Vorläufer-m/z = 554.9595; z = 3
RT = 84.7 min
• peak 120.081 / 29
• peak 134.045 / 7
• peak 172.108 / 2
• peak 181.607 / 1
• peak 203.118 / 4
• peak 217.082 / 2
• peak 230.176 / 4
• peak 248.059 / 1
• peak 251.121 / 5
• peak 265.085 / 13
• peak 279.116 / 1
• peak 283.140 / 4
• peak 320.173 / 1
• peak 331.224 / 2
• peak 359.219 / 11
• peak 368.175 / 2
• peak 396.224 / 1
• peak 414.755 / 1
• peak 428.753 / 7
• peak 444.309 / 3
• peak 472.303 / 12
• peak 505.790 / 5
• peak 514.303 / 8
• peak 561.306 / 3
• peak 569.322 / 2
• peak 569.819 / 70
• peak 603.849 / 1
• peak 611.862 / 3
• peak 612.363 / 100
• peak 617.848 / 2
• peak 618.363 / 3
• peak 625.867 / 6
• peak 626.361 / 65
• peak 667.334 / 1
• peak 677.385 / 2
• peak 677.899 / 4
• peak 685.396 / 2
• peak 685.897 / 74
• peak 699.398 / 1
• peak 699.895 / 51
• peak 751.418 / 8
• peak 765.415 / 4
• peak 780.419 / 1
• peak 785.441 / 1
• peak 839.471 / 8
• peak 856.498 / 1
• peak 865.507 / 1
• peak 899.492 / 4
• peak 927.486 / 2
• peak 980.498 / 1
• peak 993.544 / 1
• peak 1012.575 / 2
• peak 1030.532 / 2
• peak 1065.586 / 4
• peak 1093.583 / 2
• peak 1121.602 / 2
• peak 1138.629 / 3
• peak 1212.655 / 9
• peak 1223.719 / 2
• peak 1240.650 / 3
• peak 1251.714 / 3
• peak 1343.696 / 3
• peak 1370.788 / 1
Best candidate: [TMT6plex]-EIPMRPGQLFMD - 99%
Modified residues: a TMT 6/10/11-plex tag on the N-terminus | Elemental formula: C71[13C]4H120N17[15N]O20S2 | Calculated mass: 1661.8472 Da | Mass error: +5.7 ppm | Share of listed intensity explained: 54% | Backbone bonds with an ion: 8 of 11 | Observed mass: 1661.857 Da | Residues the ladder does not order: P3-R5, P6-G7
Fragment ions: {"120.081": "imm(F)", "134.045": "y1", "251.121": "FM-CO internal", "265.085": "y2", "279.116": "FM internal", "283.140": "PGQ internal", "359.219": "b1", "396.224": "PGQL internal", "428.753": "b5++", "444.309": "a2", "472.303": "b2", "505.790": "b7++", "561.306": "b8-NH3++", "569.819": "b8++", "617.848": "b9-NH3++", "626.361": "b9++", "667.334": "PMRPGQ internal", "699.895": "b10++", "765.415": "b11++", "839.471": "b5-NH3", "856.498": "b5", "993.544": "b7-NH3", "1121.602": "b8-NH3", "1138.629": "b8", "1223.719": "a9", "1251.714": "b9"}

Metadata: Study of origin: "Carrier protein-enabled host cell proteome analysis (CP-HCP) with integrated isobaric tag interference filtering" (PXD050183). The sample was taken from Escherichia coli. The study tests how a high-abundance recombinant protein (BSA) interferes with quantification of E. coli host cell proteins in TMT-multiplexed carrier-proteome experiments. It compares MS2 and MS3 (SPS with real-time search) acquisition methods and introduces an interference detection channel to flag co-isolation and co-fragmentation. Experimental condition: strain: DH5-alpha; material: cell lysate digest; medium: LB broth. Peptides were generated by digestion with trypsin. MS instrument: Orbitrap Fusion | fragmentation: HCD.